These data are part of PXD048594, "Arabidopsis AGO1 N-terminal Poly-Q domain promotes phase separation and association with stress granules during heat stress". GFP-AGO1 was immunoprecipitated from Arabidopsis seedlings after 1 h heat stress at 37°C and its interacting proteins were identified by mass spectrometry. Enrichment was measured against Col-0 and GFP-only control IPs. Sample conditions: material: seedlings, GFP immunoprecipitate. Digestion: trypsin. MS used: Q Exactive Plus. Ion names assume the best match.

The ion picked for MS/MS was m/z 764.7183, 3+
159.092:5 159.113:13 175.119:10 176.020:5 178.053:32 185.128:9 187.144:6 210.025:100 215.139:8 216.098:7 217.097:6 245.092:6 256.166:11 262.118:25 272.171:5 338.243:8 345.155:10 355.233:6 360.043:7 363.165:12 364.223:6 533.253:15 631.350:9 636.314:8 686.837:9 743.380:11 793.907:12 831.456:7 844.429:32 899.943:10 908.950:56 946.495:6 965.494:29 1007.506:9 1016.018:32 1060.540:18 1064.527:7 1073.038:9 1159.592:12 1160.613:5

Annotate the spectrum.
y1	175.119
y2	272.171
y12^2	636.314
y13^2	686.837
y14^2	743.380
y15^2	793.907
y16^2	844.429
y17^2	908.950
y18^2	965.494
y19^2	1016.018
y20^2	1073.038
b2	262.118
b3	363.165
y17-H2O^2	899.943
y19-NH3^2	1007.506
y20-NH3^2	1064.527
b2-NH3	245.092
b3-H2O	345.155
int(TL-CO)	187.144
int(TL)	215.139
int(NT)	216.098

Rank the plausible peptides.
FNTLETTLTHSSGPASYGRPR, 99%

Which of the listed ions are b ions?
b2 and b3.